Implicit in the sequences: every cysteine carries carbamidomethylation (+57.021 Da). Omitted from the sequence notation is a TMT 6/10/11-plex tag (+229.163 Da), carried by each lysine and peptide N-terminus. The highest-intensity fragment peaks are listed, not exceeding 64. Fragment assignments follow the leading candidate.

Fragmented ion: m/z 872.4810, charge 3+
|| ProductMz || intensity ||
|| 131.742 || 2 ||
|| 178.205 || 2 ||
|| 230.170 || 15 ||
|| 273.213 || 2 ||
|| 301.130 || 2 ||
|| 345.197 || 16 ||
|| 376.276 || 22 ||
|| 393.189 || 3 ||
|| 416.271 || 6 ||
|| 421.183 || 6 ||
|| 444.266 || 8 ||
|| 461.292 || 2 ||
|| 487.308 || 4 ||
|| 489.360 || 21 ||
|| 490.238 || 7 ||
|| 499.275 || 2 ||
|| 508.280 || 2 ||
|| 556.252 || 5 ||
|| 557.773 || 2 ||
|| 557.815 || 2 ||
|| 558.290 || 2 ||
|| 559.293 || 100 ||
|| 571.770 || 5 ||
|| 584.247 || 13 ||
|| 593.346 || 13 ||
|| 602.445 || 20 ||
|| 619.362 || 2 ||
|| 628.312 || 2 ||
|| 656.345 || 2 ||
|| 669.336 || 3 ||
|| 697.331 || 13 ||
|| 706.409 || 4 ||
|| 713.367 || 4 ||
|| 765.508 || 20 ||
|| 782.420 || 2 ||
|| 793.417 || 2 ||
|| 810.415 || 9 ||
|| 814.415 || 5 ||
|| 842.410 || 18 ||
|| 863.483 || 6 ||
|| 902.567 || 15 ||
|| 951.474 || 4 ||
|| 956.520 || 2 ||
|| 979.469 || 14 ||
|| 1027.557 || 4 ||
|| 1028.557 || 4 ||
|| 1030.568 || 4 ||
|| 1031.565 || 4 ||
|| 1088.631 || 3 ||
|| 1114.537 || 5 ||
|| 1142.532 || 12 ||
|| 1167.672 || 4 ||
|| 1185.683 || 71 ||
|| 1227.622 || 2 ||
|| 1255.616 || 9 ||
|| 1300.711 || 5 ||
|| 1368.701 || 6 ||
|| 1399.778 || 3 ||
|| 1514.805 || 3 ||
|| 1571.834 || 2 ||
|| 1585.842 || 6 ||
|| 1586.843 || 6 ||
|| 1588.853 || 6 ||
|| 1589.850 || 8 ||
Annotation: 376.276: y1 +K, 619.362: y3 +EN, 706.409: b4, 508.280: b7^2 +HTA, 557.815: b8^2 +V, 793.417: b13^2, 499.275: b7-H2O^2, 230.170: intact tag
Assignment: IEPHHTAVLGEGDAVQLENK - good
PTMs: only the fixed ones
Chemical formula: C109[13C]8H189N29[15N]2O36
Precursor error: +3.5 ppm
Share of listed intensity explained: 9%
Protein's organism: Mus musculus
Probable second peptide in the scan: DVDPGEHYIIK, charge 2, m/z 872.49; its peaks: 444.266: b2, 489.360: y2, 559.293: b3, 602.445: y3, 656.345: b4, 713.367: b5, 765.508: y4, 842.410: b6, 902.567: y5, 979.469: b7, 1088.631: y7, 1142.532: b8, 1185.683: y8, 1255.616: b9, 1300.711: y9, 1368.701: b10, 1399.778: y10

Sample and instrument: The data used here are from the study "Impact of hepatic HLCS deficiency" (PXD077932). Organism(s): Mus musculus. Digestion was done with trypsin. MS/MS on Orbitrap Fusion Lumos, fragmentation by HCD.